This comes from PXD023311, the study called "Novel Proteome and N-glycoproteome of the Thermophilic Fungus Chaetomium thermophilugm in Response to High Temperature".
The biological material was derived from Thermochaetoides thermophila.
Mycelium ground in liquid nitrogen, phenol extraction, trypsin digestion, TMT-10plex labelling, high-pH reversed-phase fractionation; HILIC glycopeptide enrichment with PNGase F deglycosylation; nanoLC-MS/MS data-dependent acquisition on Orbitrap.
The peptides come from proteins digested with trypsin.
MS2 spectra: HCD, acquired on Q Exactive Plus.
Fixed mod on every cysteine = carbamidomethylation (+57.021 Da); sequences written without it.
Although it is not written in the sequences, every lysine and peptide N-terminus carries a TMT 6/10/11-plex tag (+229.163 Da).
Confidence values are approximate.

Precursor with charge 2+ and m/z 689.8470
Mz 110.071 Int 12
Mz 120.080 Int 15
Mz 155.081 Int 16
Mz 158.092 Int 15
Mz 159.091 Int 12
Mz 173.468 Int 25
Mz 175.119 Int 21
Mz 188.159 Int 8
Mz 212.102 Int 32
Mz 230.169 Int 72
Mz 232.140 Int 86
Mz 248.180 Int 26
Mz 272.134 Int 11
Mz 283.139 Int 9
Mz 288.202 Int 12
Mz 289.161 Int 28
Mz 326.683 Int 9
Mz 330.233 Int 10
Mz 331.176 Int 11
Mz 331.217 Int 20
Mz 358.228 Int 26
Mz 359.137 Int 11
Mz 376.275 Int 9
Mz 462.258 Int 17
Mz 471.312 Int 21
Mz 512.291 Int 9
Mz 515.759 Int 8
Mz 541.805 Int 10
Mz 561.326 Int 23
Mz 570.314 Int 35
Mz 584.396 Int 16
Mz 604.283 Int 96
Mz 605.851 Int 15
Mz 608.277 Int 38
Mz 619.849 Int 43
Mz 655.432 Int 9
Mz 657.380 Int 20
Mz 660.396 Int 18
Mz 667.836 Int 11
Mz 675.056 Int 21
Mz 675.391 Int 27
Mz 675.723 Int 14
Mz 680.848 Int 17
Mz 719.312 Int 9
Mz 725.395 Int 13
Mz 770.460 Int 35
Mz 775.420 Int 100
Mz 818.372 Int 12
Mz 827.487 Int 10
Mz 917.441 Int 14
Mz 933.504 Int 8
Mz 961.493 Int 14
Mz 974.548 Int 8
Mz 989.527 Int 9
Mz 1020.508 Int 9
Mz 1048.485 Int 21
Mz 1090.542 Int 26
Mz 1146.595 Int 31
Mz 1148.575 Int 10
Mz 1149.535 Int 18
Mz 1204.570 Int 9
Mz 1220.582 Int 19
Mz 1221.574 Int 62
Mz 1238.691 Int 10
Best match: TMVVDWEGGR [highly likely]
Modified residues: only the fixed ones | Error: -8.6 ppm | Intensity explained: 45% | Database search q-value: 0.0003 | Source protein: ATP-dependent (S)-NAD(P)H-hydrate dehydratase (CTHT_0073020, G0SHQ7) | Residues: 229-238 | Species: Chaetomium thermophilum | Precursor neutral mass: 1377.679 Da
Peak annotations:
- y1-NH3+, 158.092
- imm. W, 159.091
- y1+, 175.119
- whole tag, 230.169
- y2+, 232.140
- y3-NH3+, 272.134
- y3+, 289.161
- b1+, 331.217
- b2+, 462.258
- b3+, 561.326
- y5+, 604.283
- b4+, 660.396
- precursor-H2O++, 680.848
- y6+, 719.312
- b5+, 775.420
- y7+, 818.372
- y8+, 917.441
- a6+, 933.504
- b6+, 961.493
- y9+, 1048.485
- b7+, 1090.542